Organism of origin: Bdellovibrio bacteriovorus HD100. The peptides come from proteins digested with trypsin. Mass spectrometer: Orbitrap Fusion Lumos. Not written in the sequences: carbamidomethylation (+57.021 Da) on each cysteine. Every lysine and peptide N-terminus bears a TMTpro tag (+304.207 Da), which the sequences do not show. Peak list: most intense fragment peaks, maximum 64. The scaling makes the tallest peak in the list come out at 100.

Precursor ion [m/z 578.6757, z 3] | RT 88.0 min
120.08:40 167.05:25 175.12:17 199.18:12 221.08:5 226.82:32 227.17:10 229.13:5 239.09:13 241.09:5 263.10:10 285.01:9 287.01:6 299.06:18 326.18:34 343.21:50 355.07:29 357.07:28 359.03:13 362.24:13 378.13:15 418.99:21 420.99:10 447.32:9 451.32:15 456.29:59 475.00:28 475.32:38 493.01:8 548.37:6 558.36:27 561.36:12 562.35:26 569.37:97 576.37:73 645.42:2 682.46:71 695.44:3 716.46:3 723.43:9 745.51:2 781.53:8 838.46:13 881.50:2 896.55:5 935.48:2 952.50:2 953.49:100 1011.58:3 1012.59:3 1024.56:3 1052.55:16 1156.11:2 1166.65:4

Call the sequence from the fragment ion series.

With m/z 578.6757 and charge 3+, the precursor has a neutral mass of 1733.005 Da.

Stepping through the y ions from the C-terminus, beginning from water plus a proton (19.018):
y1 175.12: +156.10 = R
y3 343.21: +168.09 = perhaps A + P (order unknown)
y4 456.29: +113.08 = L/I
y5 569.37: +113.08 = L/I
y6 682.46: +113.09 = L/I
y7 781.53: +99.07 = V
y8 896.55: +115.02 = D
y9 1011.58: +115.03 = D
The last y ion falls 722.43 short of MH+, which corresponds to an unassigned stretch

Stepping through the b ions from the N-terminus, beginning from a proton (1.007):
b1 362.24: +361.23 = G with the terminal +304.21
b2 475.32: +113.08 = L/I
b3 576.37: +101.05 = T
b4 723.43: +147.06 = F
b5 838.46: +115.03 = D
b6 953.49: +115.03 = D
b7 1052.55: +99.06 = V

So far the sequence reads GLTFDDVLLL<168.09>R, with masses in place of the unread parts. L stands for leucine or isoleucine, which have the same mass.

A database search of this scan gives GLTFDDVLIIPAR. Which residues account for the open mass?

PA accounts for the 168.09 gap (calc. 168.090).
Calculated mass 1733.005 Da; observed 1733.005 Da.

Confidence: secure, 99%
Interpreted peaks: 120.08 (F immonium) | 175.12 (y1) | 199.18 (int(LI-CO)) | 227.17 (int(LI)) | 229.13 (y2-NH3) | 263.10 (int(FD)) | 326.18 (y3-NH3) | 343.21 (y3) | 362.24 (b1) | 378.13 (int(FDD)) | 447.32 (a2) | 456.29 (y4) | 475.32 (b2) | 548.37 (a3) | 558.36 (b3-H2O) | 569.37 (y5) | 576.37 (b3) | 682.46 (y6) | 695.44 (a4) | 723.43 (b4) | 781.53 (y7) | 838.46 (b5) | 896.55 (y8) | 935.48 (b6-H2O) | 953.49 (b6) | 1011.58 (y9) | 1012.59 (y9 isotope) | 1024.56 (a7) | 1052.55 (b7)